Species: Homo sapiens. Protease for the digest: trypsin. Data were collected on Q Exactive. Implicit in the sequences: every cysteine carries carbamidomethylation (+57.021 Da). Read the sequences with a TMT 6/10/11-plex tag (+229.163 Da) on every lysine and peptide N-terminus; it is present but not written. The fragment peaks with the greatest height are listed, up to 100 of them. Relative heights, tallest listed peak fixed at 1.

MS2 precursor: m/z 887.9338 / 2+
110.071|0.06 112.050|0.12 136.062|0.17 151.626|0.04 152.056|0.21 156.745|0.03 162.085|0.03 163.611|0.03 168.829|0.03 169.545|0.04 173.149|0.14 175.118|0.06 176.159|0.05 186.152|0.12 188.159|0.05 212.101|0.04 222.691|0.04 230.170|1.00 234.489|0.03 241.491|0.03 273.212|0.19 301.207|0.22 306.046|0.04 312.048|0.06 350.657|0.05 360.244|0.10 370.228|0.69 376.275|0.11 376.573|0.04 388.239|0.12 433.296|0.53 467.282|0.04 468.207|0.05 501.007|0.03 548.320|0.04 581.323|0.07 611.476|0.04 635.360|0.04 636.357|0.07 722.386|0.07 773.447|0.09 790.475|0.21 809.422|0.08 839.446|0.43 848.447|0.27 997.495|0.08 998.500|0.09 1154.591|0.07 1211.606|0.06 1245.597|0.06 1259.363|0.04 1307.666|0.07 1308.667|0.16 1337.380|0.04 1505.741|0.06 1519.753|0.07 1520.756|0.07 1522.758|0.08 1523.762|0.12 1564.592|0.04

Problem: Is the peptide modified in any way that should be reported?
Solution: Yes, this peptide has phosphorylation on S2.

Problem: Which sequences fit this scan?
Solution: AS(ph)PGGVSTSSSDGK
Match confidence: 99%

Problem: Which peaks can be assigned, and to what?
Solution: 230.170 cleaved tag; 370.228 b2-H3PO4; 433.296 y2; 301.207 b1; 273.212 a1; 376.275 y1; 998.500 y8 isotope; 809.422 y6; 997.495 y8; 722.386 y5; 581.323 b5-H3PO4; 1307.666 y12; 468.207 b2; 548.320 y3; 635.360 y4; 467.282 b3-H3PO4; 212.101 int. PGG

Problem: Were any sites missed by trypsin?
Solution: The peptide contains none.

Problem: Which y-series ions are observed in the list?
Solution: y1, y2, y3, y4, y5, y6, y8 and y12.

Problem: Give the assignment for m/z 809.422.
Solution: The peak at m/z 809.422 comes from y6, that is, the last 6 residues (SSSDGK), charge 1+.

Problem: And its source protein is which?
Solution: Atrophin-1 (ATN1, P54259), residues 33 to 46.